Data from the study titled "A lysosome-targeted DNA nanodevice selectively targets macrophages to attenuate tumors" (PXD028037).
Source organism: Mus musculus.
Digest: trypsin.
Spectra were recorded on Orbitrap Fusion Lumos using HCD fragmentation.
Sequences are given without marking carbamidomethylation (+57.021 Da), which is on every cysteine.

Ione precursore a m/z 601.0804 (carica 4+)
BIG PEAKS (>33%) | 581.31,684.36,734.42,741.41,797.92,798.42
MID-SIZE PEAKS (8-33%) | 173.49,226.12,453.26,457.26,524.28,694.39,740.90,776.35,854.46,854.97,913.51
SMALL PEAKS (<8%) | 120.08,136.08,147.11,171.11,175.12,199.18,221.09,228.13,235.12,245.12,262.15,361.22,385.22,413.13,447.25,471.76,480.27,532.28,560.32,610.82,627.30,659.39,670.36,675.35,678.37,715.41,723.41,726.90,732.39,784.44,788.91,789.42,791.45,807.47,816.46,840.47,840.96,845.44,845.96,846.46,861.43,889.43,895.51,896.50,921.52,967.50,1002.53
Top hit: IRDLKDPHSSAFLNLIGYVSR
Confidence: near certain
Mods: none
Calculated mass: 2400.2914 Da
Precursor error: +0.5 ppm
Share of listed intensity explained: 63%
Bond coverage: 11 of 20
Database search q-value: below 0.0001
Source protein: Biliverdin reductase A (Blvra, Q9CY64)
Location: 24-44
Species: Mus musculus
Measured neutral mass: 2400.292 Da
Stretches of unproven order: I1-D3, L4-A11
Fragment ions:
imm. F: 120.08
imm. Y: 136.08
int. IG: 171.11
y_1: 175.12
int. GY: 221.09
int. LN: 228.13
int. PH: 235.12
y_2-NH3: 245.12
y_2: 262.15
y_3: 361.22
b_3: 385.22
y_4: 524.28
b_14³⁺: 532.28
y_5: 581.31
b_11²⁺: 610.82
b_12-H2O²⁺: 675.35
b_12²⁺: 684.36
y_6: 694.39
b_6-H2O: 723.41
b_13-NH3²⁺: 732.39
b_13²⁺: 740.90
b_14-H2O²⁺: 788.91
b_14-H2O²⁺ iso1: 789.42
b_14²⁺: 797.92
b_14²⁺ iso1: 798.42
y_7: 807.47
b_15²⁺: 854.46
b_15²⁺ iso1: 854.97
y_8: 921.52